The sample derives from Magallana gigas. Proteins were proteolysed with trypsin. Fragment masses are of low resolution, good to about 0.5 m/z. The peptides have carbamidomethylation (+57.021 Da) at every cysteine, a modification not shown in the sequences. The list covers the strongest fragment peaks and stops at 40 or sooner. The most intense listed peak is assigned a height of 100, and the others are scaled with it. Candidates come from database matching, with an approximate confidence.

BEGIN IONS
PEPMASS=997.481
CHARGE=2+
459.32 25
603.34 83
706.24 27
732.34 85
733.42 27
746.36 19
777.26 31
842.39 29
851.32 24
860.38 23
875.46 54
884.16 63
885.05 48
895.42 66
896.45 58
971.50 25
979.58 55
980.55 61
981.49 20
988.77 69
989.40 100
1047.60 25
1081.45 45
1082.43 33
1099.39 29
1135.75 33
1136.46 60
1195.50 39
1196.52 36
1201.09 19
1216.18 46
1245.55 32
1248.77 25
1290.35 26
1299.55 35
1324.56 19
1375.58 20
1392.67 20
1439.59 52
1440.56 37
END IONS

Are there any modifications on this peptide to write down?
No reportable modification.

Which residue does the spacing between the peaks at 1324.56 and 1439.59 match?
The step is 115.03; aspartate (D) has residue mass 115.03 and matches it.

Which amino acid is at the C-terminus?
R, that is, arginine.

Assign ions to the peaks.
459.32 = y4 | 603.34 = y6 | 732.34 = y7 | 733.42 = y7 M+1 | 895.42 = y8 | 988.77 = parent-H2O++ | 1081.45 = y9 | 1082.43 = y9 M+1 | 1099.39 = b9 | 1195.50 = y10 | 1196.52 = y10 M+1 | 1245.55 = b10-NH3 | 1324.56 = y11 | 1439.59 = y12 | 1440.56 = y12 M+1

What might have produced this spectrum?
  LISQIDENWYEGSLNGR | 99%

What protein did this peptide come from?
Endophilin-A2 (A0A8W8ICQ7), residues 326 to 342 (not unique: other genes encoding it, 3).

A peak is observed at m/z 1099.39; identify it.
m/z 1099.39 is due to b9, that is, the first 9 residues (LISQIDENW), charge 1+.

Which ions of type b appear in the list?
b9.

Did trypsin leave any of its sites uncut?
No missed cleavages.